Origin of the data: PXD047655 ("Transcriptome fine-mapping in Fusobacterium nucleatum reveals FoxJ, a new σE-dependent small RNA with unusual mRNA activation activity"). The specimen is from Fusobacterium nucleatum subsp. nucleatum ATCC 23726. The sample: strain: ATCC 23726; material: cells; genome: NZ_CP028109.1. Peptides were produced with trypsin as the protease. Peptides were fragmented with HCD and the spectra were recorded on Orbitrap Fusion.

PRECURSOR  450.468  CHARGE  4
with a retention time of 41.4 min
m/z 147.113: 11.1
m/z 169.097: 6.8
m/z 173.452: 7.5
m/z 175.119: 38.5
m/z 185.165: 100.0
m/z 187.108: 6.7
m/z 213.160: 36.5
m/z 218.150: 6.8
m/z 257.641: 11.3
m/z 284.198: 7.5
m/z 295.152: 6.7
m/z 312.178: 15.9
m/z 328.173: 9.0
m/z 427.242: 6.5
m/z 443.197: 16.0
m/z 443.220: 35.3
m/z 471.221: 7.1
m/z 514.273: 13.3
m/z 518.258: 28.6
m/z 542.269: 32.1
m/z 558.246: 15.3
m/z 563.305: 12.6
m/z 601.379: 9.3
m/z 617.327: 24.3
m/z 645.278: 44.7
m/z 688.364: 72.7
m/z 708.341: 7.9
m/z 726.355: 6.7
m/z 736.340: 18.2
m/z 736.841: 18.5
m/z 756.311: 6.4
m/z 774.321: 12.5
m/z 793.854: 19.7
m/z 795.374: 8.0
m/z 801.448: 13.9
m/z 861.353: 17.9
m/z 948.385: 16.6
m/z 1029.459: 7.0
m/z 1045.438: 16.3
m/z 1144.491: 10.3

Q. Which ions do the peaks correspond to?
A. y1 175.119, y2 312.178, y3 443.220, y4 558.246, y5 645.278, y6 774.321, y7 861.353, y8 948.385, y9 1045.438, y13++ 736.340, y14++ 793.854, b2 213.160, y2-NH3 295.152, y6-H2O 756.311, a2 185.165, internal GNR 328.173, internal GNRV 427.242, internal DGNR 443.197, y13++ 13C 736.841

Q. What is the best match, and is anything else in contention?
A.
1. IVDGNRVPSSESDMHR | confident

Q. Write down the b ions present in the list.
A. b2.

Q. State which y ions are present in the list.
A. y1, y2, y3, y4, y5, y6, y7, y8, y9, y13 and y14.

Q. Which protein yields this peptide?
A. Putative L-ribulose-5-phosphate 4-epimerase (fucA, D5RDA7), residues 67 to 82.